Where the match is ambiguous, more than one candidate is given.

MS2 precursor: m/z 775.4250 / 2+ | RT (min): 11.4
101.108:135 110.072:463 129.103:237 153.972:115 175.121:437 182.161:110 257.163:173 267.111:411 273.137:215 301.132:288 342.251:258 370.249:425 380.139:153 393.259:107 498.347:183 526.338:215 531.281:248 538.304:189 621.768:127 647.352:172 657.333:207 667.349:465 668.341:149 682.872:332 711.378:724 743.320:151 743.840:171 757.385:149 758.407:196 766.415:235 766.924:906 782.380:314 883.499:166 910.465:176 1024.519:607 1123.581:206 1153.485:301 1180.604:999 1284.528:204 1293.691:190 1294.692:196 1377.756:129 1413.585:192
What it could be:
- KGALGVNKDESLYR | 0.99
Modifications: none; Formula: C67H112N20O22; Theoretical neutral mass: 1548.8260 Da; Error: +6.1 ppm; Taxon: Acididesulfobacillus acetoxydans
Matched peaks: y_1 = 175.121, y_4 = 538.304, y_5 = 667.349, y_6 = 782.380, y_7 = 910.465, y_8 = 1024.519, y_9 = 1123.581, y_10 = 1180.604, y_11 = 1293.691, y_11²⁺ = 647.352, y_12²⁺ = 682.872, y_13²⁺ = 711.378, b_3 = 257.163, b_4 = 370.249, b_6 = 526.338, b_9 = 883.499, a_1 = 101.108, a_4 = 342.251, a_6 = 498.347, prec-H2O²⁺ = 766.415, prec-NH3²⁺ = 766.924, y_11 iso1 = 1294.692

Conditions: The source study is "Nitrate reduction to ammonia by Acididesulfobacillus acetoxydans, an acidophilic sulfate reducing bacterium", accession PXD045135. The sample comes from Acididesulfobacillus acetoxydans. Acididesulfobacillus acetoxydans, an acidophilic sulfate reducer, was grown with nitrate or sulfate as electron acceptor to find enzymes of dissimilatory nitrate reduction to ammonium. Comparative proteomics of four biological replicates per condition was performed. Experimental condition: strain: DSM 29876; material: cells; medium: anoxic basal medium with glycerol and yeast extract; time: mid-exponential phase; treatment: nitrate as electron acceptor (20 mM nitrate). Proteins were cut into peptides with trypsin. Instrument and fragmentation method: Orbitrap Exploris 480, HCD.